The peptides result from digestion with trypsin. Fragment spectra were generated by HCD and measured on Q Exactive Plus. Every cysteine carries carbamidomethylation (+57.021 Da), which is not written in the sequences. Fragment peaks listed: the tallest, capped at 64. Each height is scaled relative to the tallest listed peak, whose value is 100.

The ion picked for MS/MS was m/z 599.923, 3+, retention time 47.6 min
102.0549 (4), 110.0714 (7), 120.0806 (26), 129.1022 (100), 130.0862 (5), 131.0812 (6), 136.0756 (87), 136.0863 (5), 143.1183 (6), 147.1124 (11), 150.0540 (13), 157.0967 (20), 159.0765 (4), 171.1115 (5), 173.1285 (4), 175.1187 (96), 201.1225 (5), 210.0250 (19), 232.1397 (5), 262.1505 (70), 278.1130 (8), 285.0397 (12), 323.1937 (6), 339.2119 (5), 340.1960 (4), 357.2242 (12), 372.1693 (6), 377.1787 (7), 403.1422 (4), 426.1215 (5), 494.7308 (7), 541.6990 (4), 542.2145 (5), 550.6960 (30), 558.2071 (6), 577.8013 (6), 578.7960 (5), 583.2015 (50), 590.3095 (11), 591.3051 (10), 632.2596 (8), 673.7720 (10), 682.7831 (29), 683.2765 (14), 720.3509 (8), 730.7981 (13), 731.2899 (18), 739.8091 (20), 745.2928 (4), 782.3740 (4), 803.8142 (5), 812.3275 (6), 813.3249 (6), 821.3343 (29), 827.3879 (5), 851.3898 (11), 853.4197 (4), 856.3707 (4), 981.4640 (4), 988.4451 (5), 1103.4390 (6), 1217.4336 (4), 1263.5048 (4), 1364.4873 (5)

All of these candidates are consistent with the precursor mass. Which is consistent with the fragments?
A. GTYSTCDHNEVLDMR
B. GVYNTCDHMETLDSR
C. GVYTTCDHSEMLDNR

B. A count of matched b and y ions gives 3 for A, 15 for B and 5 for C.

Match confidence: very strong
What each peak is: 175.1187 is y1, 262.1505 is y2, 377.1787 is y3, 591.3051 is y5, 720.3509 is y6, 851.3898 is y7, 988.4451 is y8, 494.7308 is y8(2+), 1263.5048 is y10, 632.2596 is y10(2+), 682.7831 is y11(2+), 739.8091 is y12(2+), 821.3343 is y13(2+), 157.0967 is b2, 812.3275 is b14(2+), 673.7720 is y11-H2O(2+), 730.7981 is y12-H2O(2+), 731.2899 is y12-NH3(2+), 803.8142 is b14-NH3(2+), 129.1022 is a2, 278.1130 is int. YN, 102.0549 is E immonium, 110.0714 is H immonium, 136.0756 is Y immonium